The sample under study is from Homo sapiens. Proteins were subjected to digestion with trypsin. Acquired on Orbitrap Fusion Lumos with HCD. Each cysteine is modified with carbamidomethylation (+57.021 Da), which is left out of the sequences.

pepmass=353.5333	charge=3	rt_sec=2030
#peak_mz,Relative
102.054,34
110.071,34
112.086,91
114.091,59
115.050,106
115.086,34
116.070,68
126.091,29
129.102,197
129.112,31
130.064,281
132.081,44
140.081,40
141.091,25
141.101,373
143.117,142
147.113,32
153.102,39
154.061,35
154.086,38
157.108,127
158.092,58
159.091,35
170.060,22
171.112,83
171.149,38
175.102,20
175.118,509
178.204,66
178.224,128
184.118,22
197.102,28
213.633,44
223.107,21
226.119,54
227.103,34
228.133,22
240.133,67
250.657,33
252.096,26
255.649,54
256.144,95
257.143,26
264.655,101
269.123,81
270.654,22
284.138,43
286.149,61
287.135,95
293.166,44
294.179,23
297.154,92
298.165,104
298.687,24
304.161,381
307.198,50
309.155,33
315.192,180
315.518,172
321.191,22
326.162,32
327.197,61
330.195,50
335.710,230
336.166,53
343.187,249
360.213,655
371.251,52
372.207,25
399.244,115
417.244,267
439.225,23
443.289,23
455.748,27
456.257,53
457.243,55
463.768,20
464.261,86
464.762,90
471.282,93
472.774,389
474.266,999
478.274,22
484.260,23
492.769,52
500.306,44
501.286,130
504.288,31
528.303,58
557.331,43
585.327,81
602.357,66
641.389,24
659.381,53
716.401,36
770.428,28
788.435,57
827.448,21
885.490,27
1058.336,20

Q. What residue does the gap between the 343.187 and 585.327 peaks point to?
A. The observed gap, 242.140, agrees with the residue mass of lysine (K) with a diglycine remnant of ubiquitin, 242.138.

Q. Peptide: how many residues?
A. Number of residues: 7.

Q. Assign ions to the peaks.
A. y1 +R 175.118, y2 +E 304.161, y3 +L 417.244, y4 +G 474.266, y5 +K(+114.04) 716.401, b2 +RW 343.187, b3 +K(+114.04) 585.327, b3²⁺ 293.166, y1-H2O 157.108, y1-NH3 158.092, y2-H2O 286.149, y2-NH3 287.135, y4-H2O 456.257, y4-NH3 457.243, b2-NH3 326.162, a1 129.112, a2 315.192, a3 557.331, imm. E 102.054, imm. R-NH3 112.086, imm. W 159.091

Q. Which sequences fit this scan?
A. RWK(+114.04)GLER - almost certain, 99%

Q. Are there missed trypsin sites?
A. Number missed: 1, directly after R1.

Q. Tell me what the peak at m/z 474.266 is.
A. m/z 474.266 is identified as y4, representing the last 4 residues (GLER), charge 1+.

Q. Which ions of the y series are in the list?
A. y1, y2, y3, y4 and y5.